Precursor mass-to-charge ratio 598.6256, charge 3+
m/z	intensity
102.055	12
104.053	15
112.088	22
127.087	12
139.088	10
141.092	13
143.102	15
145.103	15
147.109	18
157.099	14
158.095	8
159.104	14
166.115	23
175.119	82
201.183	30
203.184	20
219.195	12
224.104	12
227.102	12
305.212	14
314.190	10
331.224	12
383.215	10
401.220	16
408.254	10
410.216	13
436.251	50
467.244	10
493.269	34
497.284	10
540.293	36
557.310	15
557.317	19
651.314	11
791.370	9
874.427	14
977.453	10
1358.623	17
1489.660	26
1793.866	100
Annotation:
ion	m/z
parent	1793.866
y1	175.119
b1	436.251
y4-NH3	540.293
b2	493.269
y2 2+	166.115
Imm-R-NH3	112.088
y4	557.317
y13	1358.623
Imm-M	104.053
y7	874.427
cleaved tag	305.212
y2	331.224
int EP	227.102
Imm-E	102.055
b8	977.453
y2-NH3	314.190
a1	408.254
y1-NH3	158.095
Best candidate: [+304.2054]-MGPSGGEGMEPERR
Certainty: 0.99
Alternatives: none close
Modified residues: an iTRAQ 8-plex tag on the N-terminus
Calculated monoisotopic mass: 1792.8503 Da
Explained intensity: 62%
Bond coverage: 7 of 13
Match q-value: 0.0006
Protein: LIM and SH3 domain protein 1 (LASP1, Q14847)
Position in protein: 131-144
Taxon: Homo sapiens

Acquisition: The sample was sourced from Homo sapiens. Recorded for this sample: strain: Calu-3; material: cells. Enzyme: trypsin. MS instrument: TripleTOF 5600.